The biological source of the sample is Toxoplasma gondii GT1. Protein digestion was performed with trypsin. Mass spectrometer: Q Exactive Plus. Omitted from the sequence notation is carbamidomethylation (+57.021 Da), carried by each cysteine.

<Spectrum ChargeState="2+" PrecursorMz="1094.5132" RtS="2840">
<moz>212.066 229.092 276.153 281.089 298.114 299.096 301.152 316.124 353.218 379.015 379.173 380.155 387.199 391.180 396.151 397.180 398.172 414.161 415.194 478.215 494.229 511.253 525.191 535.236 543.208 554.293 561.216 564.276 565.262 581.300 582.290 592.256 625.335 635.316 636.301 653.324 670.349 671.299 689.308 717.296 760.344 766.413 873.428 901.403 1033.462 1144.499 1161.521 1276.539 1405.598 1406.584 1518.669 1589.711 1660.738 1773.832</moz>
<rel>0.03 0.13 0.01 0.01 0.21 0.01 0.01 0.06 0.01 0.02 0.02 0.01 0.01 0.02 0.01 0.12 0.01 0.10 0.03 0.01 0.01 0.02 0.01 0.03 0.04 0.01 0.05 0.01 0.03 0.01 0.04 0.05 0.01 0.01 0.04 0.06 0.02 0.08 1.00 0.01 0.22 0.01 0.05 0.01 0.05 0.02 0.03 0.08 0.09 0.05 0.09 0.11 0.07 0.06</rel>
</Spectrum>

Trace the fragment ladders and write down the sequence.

Since the precursor at m/z 1094.5132 has charge 2+, its neutral mass is 2187.012 Da.

y-ion ladder, read starting at the C-terminus, from H2O plus a proton (19.018):
y2 276.153: +257.135 = a gap, perhaps A + W, or E + K, or R + T
y3 391.180: +115.027 = D
y4 478.215: +87.035 = S
y5 535.236: +57.021 = G
y6 592.256: +57.020 = G
y7 689.308: +97.052 = P
y8 760.344: +71.036 = A
y9 873.428: +113.084 = L/I
y10 1033.462: +160.034 = C(+57.02)
y11 1161.521: +128.059 = Q
y12 1276.539: +115.018 = D
y13 1405.598: +129.059 = E
y14 1518.669: +113.071 = L/I
y15 1589.711: +71.042 = A
y16 1660.738: +71.027 = A
y17 1773.832: +113.094 = L/I
Difference between MH+ and the last y ion: 414.19 = a gap of unknown composition

b ions: N-terminus first, starting mass one proton (1.007):
b2 229.092: +228.085 = a gap, perhaps M + P, or N + N
b3 316.124: +87.032 = S
b4 415.194: +99.070 = V
b? 670.349: +255.155 = a gap, perhaps R + V

Together the steps give {228.085}SVLAALEDQCLAPGGSD{257.135}, with each open stretch written as its mass. Mass does not tell L from I, so L stands for either.

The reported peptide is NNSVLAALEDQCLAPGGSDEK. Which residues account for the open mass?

- NN: calculated 228.086, observed 228.085
- EK: calculated 257.138, observed 257.135
Whole peptide: calculated 2187.011 Da, measured 2187.012.

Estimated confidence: near certain
Explained peaks: y2 at 276.153 | y3 at 391.180 | y4 at 478.215 | y5 at 535.236 | y6 at 592.256 | y7 at 689.308 | y8 at 760.344 | y9 at 873.428 | y10 at 1033.462 | y11 at 1161.521 | y12 at 1276.539 | y13 at 1405.598 | y14 at 1518.669 | y15 at 1589.711 | y16 at 1660.738 | y17 at 1773.832 | b2 at 229.092 | b3 at 316.124 | b4 at 415.194 | b7 at 670.349 | y7-H2O at 671.299 | y11-NH3 at 1144.499 | b2-NH3 at 212.066 | b3-H2O at 298.114 | b3-NH3 at 299.096 | b4-H2O at 397.180 | b4-NH3 at 398.172 | b5-NH3 at 511.253 | b6-H2O at 581.300 | b6-NH3 at 582.290 | b7-NH3 at 653.324 | b8-NH3 at 766.413 | a4 at 387.199 | int. NSV at 301.152 | int. PGGSD at 414.161